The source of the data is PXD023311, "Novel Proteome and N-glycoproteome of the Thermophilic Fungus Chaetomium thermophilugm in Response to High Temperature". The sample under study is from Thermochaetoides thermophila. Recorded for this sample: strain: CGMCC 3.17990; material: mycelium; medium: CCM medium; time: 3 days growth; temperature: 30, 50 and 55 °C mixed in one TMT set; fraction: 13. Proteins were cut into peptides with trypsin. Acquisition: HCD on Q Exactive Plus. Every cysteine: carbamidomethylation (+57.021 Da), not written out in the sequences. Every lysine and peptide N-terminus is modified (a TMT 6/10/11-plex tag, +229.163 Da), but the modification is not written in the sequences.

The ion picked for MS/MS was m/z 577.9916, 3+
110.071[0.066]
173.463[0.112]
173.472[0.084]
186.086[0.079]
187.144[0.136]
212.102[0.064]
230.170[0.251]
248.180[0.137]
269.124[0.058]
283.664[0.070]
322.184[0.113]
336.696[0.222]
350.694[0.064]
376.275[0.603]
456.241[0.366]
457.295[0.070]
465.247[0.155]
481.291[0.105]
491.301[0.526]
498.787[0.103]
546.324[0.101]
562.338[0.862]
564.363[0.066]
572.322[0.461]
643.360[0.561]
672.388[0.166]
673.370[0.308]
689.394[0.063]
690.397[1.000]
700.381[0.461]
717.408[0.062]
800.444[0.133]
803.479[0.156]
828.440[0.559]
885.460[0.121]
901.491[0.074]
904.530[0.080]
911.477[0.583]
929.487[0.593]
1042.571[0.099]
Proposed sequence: LNDAGQTIQADK
Estimated probability: 0.99
PTMs: only the fixed ones; Chemical formula: C68[13C]8H128N18[15N]2O25; Cleavages seen: 10 of 11; Source protein: Transcription initiation factor IIA subunit 2 (CTHT_0034600, G0S6E2); Position in protein: 116-127; Residues whose order the peaks leave open: L1-N2
Fragment ions:
376.275: y1
491.301: y2
562.338: y3
690.397: y4
803.479: y5
904.530: y6
457.295: b2
572.322: b3
643.360: b4
700.381: b5
828.440: b6
929.487: b7
1042.571: b8
672.388: y4-18
673.370: y4-17
336.696: y4-18^2
911.477: b7-18
800.444: a6
901.491: a7
186.086: int GQ
230.170: cleaved tag